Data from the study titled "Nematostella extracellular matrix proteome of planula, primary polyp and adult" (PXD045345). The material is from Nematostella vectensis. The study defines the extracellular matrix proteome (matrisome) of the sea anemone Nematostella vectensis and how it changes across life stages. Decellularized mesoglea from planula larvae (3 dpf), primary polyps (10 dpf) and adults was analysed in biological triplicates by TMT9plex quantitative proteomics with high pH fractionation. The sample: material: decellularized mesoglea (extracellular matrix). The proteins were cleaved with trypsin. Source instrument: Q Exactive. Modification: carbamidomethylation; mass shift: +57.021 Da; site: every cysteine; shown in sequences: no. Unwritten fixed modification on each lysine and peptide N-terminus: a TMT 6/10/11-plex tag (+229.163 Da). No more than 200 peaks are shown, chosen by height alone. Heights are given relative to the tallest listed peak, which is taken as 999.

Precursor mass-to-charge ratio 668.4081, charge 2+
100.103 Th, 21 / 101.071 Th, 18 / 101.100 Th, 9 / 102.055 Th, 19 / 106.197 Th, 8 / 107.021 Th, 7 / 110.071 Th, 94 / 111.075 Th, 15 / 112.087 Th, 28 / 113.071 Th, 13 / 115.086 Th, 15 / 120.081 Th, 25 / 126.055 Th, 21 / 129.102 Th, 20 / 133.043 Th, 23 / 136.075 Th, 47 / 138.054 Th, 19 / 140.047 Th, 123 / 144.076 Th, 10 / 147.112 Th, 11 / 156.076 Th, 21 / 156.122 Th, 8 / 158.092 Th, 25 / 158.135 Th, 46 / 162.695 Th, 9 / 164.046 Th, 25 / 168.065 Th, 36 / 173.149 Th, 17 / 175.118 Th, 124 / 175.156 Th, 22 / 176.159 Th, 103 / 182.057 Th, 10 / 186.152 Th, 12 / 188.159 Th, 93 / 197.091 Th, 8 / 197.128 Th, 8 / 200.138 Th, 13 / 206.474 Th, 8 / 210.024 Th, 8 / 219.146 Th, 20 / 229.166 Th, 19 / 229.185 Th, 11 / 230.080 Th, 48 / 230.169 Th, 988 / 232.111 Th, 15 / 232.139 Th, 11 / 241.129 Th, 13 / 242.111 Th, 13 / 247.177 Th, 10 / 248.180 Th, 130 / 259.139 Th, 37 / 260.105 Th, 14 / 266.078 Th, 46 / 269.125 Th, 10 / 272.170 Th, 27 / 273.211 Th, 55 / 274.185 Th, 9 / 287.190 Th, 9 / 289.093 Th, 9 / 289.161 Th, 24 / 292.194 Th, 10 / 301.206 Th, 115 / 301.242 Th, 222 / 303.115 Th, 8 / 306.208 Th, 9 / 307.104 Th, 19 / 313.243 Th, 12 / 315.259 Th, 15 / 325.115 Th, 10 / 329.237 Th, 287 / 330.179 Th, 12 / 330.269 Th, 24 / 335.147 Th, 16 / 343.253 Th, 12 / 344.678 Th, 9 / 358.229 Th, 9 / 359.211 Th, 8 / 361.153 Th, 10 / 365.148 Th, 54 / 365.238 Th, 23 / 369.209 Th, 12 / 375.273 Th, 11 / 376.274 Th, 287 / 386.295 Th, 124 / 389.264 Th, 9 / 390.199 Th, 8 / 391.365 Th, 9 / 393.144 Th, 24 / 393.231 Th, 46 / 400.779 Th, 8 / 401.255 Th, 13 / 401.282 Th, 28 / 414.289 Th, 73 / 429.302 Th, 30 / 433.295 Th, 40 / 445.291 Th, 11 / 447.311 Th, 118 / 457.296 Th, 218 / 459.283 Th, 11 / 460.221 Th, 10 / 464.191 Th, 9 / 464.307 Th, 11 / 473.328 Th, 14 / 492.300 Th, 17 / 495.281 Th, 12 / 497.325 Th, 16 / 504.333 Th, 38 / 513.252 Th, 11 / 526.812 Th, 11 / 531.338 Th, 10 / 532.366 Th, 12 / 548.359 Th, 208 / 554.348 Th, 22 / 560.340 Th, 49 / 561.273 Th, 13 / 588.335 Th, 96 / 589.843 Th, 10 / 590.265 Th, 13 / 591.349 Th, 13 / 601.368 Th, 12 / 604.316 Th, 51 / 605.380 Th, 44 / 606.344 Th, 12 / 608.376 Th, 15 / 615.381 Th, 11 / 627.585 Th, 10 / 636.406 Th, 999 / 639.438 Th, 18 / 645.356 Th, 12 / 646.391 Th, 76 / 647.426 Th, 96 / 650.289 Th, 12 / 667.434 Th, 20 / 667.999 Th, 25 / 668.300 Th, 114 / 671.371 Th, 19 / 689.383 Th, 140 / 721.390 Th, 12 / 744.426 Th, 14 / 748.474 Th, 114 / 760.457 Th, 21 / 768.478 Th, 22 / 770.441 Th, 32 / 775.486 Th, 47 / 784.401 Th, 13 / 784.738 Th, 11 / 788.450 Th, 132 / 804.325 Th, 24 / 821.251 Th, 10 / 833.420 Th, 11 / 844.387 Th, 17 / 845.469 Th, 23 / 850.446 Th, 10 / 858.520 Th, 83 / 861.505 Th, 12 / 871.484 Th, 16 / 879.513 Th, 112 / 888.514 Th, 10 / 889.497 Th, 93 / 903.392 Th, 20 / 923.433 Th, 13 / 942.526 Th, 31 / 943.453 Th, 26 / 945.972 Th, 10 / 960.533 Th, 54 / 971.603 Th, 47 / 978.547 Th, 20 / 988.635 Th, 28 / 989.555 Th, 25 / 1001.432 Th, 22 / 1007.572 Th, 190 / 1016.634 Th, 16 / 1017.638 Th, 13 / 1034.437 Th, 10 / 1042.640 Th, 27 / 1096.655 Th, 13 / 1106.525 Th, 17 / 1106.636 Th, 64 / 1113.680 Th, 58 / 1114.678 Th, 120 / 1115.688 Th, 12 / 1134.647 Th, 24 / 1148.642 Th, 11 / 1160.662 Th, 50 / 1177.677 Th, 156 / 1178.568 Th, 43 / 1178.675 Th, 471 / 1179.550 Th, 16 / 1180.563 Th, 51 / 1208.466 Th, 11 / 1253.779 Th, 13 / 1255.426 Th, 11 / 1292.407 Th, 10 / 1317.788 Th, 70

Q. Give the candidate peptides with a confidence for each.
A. VQMTVTAK
Reliability: almost certain, 99%
Lower-ranked matches: -

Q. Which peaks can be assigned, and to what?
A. Q immonium = 101.071 | cleaved tag = 230.169 | a1 = 301.242 | b1 = 329.237 | QMT internal = 361.153 | y1 = 376.274 | a2 = 429.302 | y2 = 447.311 | b2 = 457.296 | QMTV internal = 460.221 | y7-H2O++ = 495.281 | y3 = 548.359 | a3 = 560.340 | b3 = 588.335 | y4 = 647.426 | b4-H2O = 671.371 | b4 = 689.383 | y5 = 748.474 | a5 = 760.457 | b5-H2O = 770.441 | b5 = 788.450 | y6-H2O = 861.505 | b6-H2O = 871.484 | y6 = 879.513 | b6 = 889.497 | b7-H2O = 942.526 | b7 = 960.533 | y7-H2O = 989.555 | y7 = 1007.572

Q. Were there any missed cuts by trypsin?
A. None present.

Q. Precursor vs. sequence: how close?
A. From the calculated m/z, 668.4072, an error of +1.4 ppm follows.

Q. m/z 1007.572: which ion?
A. m/z 1007.572 = y7; the last 7 residues (QMTVTAK), charge 1+.